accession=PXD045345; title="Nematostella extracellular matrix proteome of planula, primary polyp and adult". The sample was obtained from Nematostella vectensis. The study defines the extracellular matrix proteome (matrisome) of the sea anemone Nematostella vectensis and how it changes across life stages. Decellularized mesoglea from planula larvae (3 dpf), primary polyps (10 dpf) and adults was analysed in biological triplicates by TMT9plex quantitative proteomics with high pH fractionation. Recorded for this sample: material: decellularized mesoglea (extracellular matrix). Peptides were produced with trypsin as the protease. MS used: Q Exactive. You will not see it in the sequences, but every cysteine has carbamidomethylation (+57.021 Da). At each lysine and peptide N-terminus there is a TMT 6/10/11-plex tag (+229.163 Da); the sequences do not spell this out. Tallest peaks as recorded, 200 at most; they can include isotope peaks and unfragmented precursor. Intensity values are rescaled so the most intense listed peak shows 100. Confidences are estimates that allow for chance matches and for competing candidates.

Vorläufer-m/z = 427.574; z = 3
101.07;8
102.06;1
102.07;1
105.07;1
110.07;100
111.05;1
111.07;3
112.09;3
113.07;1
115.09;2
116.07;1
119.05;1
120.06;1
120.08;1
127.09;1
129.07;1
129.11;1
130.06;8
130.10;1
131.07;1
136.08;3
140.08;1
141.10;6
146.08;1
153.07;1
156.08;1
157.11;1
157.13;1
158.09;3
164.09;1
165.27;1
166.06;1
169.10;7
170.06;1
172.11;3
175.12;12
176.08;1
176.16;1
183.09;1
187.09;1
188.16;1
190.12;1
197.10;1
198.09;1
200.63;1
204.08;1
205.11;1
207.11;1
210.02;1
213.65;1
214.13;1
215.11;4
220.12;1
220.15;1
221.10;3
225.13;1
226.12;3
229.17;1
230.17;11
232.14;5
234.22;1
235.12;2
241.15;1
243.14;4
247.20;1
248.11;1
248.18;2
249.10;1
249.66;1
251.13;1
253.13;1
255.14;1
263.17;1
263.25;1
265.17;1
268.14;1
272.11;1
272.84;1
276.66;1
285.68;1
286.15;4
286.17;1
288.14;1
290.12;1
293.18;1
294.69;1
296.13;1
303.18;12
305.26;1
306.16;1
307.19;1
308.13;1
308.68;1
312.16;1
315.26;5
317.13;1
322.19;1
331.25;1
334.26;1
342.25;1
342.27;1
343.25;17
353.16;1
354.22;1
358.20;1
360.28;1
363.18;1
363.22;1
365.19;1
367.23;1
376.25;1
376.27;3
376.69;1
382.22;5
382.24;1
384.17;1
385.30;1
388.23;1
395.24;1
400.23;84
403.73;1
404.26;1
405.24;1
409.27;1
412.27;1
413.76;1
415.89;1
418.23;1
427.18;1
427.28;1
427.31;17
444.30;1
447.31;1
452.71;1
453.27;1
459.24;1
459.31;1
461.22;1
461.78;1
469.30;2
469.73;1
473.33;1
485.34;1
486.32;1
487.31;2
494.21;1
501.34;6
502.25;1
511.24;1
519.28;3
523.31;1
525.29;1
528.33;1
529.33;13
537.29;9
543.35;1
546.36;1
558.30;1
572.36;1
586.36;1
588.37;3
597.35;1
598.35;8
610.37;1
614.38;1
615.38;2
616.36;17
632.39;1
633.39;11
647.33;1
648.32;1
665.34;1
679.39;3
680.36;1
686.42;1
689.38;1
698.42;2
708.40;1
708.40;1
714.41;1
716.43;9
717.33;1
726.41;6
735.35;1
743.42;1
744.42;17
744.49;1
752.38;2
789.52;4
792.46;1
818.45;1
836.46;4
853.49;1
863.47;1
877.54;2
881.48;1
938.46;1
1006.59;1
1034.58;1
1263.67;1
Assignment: LWSQHPAGR
Match probability: 0.99
Monoisotopic mass: 1279.6988 Da
Explained intensity: 74%
Backbone bonds with an ion: 8 of 8
Taxon: Nematostella vectensis
Precursor neutral mass: 1279.700 Da
Order not fixed by the main ion series: none
Assignments: {"101.07": "imm. Q", "102.07": "imm. Q isotope", "110.07": "imm. H", "111.07": "imm. H isotope", "112.09": "imm. R-NH3", "129.07": "int AG", "129.11": "imm. R", "141.10": "int PA-CO", "157.11": "y1-H2O", "158.09": "y1-NH3", "169.10": "int PA", "175.12": "y1", "214.13": "y2-H2O", "215.11": "y2-NH3", "226.12": "int PAG", "230.17": "tag ion", "232.14": "y2", "235.12": "int HP", "286.15": "y3-NH3", "303.18": "y3", "306.16": "int HPA", "315.26": "a1", "343.25": "b1", "353.16": "int SQH", "363.18": "int QHP", "376.69": "y7²⁺", "382.22": "y4-H2O", "400.23": "y4", "461.22": "y8-NH3²⁺", "469.73": "y8²⁺", "501.34": "a2", "525.29": "b7²⁺", "529.33": "b2", "537.29": "y5", "588.37": "a3", "598.35": "b3-H2O", "616.36": "b3", "648.32": "y6-NH3", "665.34": "y6", "716.43": "a4", "726.41": "b4-H2O", "735.35": "y7-NH3", "744.42": "b4", "752.38": "y7", "853.49": "a5", "863.47": "b5-H2O", "881.48": "b5", "938.46": "y8"}